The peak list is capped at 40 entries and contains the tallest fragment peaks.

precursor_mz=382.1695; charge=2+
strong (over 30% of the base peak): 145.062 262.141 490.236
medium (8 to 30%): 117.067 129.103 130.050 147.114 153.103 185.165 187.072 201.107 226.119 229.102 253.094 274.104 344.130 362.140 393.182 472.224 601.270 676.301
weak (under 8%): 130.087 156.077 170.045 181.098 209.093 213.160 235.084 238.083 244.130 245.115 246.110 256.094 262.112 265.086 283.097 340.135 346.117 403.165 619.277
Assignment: SGEPMDK
Estimated probability: 99%
Elemental formula: C30H50N8O13S
Error: +3.5 ppm
Bond coverage: 6 of 6
Source protein: Probable bifunctional dTTP/UTP pyrophosphatase/methyltransferase protein (ASMTL, O95671)
Organism: Homo sapiens
Measured neutral mass: 762.324 Da
Stretches of unproven order: none
What each peak is:
* 117.067 = a(2)
* 129.103 = y(1)-H2O
* 130.087 = y(1)-NH3
* 145.062 = b(2)
* 147.114 = y(1)
* 187.072 = int. GE
* 201.107 = int. PM-CO
* 229.102 = int. PM
* 244.130 = y(2)-H2O
* 245.115 = y(2)-NH3
* 246.110 = a(3)
* 256.094 = b(3)-H2O
* 262.141 = y(2)
* 274.104 = b(3)
* 344.130 = int. PMD
* 393.182 = y(3)
* 472.224 = y(4)-H2O
* 490.236 = y(4)
* 601.270 = y(5)-H2O
* 619.277 = y(5)
* 676.301 = y(6)

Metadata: Sample organism: Homo sapiens. The data were collected using HCD fragmentation.